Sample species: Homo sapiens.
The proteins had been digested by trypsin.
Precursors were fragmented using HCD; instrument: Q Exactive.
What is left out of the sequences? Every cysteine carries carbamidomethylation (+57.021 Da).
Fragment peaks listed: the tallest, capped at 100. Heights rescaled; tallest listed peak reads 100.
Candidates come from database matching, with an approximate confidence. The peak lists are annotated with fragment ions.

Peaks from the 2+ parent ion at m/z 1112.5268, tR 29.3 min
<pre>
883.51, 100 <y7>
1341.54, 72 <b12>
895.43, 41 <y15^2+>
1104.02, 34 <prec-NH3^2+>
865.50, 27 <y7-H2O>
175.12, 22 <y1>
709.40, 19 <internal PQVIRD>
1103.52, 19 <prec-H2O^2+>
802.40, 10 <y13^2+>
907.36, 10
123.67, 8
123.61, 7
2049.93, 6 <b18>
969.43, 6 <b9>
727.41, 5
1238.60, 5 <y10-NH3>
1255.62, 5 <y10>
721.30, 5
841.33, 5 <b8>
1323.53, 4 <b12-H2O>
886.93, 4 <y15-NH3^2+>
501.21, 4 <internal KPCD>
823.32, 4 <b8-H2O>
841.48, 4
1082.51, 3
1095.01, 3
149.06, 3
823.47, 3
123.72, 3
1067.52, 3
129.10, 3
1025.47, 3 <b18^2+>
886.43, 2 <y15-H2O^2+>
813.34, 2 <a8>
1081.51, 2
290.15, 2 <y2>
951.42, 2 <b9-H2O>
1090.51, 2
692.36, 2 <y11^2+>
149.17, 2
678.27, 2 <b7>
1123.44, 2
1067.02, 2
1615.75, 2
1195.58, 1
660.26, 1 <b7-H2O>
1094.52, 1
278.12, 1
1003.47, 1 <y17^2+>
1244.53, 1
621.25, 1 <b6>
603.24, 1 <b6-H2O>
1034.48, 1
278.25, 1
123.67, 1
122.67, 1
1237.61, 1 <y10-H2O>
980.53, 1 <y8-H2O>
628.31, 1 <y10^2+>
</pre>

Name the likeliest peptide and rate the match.
FATDGEGYKPCDPQVIRDR
Probability correct: 99%